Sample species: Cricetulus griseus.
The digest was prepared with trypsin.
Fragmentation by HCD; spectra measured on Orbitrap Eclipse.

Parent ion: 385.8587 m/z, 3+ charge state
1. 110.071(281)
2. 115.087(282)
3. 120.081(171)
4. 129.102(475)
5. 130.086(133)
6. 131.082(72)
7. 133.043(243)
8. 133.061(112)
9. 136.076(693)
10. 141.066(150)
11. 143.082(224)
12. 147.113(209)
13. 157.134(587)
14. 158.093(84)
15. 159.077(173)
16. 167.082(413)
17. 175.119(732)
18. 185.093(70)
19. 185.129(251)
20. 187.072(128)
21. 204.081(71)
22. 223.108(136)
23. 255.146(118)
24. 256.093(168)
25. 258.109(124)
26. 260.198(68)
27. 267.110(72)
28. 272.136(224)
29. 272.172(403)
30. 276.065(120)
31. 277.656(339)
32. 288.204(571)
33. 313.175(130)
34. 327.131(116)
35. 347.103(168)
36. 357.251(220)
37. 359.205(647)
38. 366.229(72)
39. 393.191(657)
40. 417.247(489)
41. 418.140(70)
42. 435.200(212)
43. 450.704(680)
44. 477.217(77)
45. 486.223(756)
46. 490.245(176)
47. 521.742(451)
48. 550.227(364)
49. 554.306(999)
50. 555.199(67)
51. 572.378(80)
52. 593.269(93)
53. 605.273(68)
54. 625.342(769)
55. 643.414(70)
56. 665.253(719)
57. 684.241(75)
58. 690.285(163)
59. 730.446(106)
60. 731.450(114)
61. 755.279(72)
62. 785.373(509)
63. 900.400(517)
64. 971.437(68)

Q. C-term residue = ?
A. It is arginine (R).

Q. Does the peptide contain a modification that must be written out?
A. Yes, the peptide bears carbamidomethylation on C5.

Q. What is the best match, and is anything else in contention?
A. LAADC[Carbamidomethyl]AHELR (confidence 99%)

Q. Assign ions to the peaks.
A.
110.07 → immonium H
115.09 → int AA-CO
133.04 → immonium C(cam)
143.08 → int AA
157.13 → a2
158.09 → y1-NH3
159.08 → int AD-CO
175.12 → y1
185.13 → b2
187.07 → int AD
258.11 → int AAD
267.11 → int HE
276.07 → int DC[Carbamidomethyl]
277.66 → y4++
288.20 → y2
313.18 → y5++
347.10 → int ADC[Carbamidomethyl]
393.19 → y6++
417.25 → y3
418.14 → int AADC[Carbamidomethyl]
450.70 → y7++
477.22 → y8-H2O++
486.22 → y8++
521.74 → y9++
554.31 → y4
625.34 → y5
785.37 → y6
900.40 → y7
971.44 → y8
Apparently also in the isolation window: RDYDDMSPR/3 at m/z 385.50, with b2 272.14, y2 272.17, y3 359.21, b3 435.20, y4 490.25, b4 550.23, y5 605.27, b5 665.25